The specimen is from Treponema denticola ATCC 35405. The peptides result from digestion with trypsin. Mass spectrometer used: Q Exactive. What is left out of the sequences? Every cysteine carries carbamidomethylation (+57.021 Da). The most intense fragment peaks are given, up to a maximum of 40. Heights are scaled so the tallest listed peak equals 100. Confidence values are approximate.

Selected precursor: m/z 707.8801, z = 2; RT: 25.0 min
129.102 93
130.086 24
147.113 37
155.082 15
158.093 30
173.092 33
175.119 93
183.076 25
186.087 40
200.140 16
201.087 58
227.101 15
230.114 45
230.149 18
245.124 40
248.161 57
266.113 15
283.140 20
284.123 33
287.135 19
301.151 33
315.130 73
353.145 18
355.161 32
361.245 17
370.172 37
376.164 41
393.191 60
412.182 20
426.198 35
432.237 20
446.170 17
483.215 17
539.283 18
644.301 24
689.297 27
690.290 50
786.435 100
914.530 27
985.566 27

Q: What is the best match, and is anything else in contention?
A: EATQAKPEQALTK
How sure: secure
Other possibilities: none close

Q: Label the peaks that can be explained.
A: {"y7": 786.44, "y1-H2O": 129.10, "b2": 201.09, "y2": 248.16, "y1": 147.11, "int. PEQA": 426.20, "a2": 173.09, "int. ATQ": 301.15, "b3-H2O": 284.12, "int. PEQ": 355.16, "y9": 985.57, "y8": 914.53, "b2-H2O": 183.08, "y1-NH3": 130.09, "int. ATQ-H2O": 283.14, "b4-H2O": 412.18, "y2-H2O": 230.15, "int. PEQAL": 539.28, "b5-H2O": 483.22, "y3": 361.25}

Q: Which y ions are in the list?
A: y1, y2, y3, y7, y8 and y9.

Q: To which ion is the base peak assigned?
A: mz=786.435; ion=y7; description=the last 7 residues (PEQALTK), charge 1+

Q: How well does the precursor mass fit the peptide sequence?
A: By calculation the m/z is 707.8805, which means an error of -0.5 ppm.